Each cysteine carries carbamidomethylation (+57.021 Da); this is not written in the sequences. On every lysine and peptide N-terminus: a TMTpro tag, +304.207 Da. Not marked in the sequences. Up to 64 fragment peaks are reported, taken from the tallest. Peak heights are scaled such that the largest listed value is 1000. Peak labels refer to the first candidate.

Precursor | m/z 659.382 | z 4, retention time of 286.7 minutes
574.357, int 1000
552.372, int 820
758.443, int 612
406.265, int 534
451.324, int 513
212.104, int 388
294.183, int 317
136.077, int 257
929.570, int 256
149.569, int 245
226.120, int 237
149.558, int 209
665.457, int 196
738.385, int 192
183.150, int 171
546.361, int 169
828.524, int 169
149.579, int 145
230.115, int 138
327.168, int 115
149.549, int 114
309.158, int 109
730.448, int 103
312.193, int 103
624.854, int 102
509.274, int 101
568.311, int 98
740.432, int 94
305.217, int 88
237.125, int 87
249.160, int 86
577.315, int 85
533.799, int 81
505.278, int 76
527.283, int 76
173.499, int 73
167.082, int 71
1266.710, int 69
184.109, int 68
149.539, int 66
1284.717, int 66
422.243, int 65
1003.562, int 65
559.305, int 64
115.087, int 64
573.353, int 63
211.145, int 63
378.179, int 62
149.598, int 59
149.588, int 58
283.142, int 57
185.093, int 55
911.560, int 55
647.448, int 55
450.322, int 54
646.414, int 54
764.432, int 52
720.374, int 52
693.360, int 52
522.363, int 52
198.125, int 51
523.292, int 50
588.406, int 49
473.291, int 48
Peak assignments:
immonium Y: 136.077
int. PS-H2O: 167.082
int. LP-CO: 183.150
int. PN-CO: 184.109
int. PS: 185.093
int. PQ-CO: 198.125
int. LP: 211.145
int. PN: 212.104
int. PQ: 226.120
int. QT: 230.115
int. PIT-H2O: 294.183
whole tag: 305.217
int. PNP: 309.158
int. PIT: 312.193
int. PQT: 327.168
b(1): 406.265
int. LPNP: 422.243
y(1): 451.324
int. PNPIT: 523.292
int. PQTSL: 527.283
a(3): 546.361
y(2): 552.372
b(3): 574.357
y(3)-H2O: 647.448
y(3): 665.457
a(5): 730.448
b(5)-H2O: 740.432
b(5): 758.443
y(4): 828.524
y(5)-H2O: 911.560
y(5): 929.570
b(10)-H2O: 1266.710
b(10): 1284.717
Assignment: TPAPSPQTSLPNPITYLTK (0.99)
PTMs: only the fixed ones | Chemical formula: C108[13C]14H198N24[15N]4O35 | Calculated mass: 2633.4925 Da | Protein: NADH dehydrogenase [ubiquinone] 1 beta subcomplex subunit 10 (Ndufb10, Q9DCS9)

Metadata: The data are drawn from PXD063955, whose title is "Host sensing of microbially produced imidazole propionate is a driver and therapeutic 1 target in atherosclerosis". Sample source (organism): Mus musculus. Digestion enzyme: trypsin. Instrument: Orbitrap Fusion, HCD.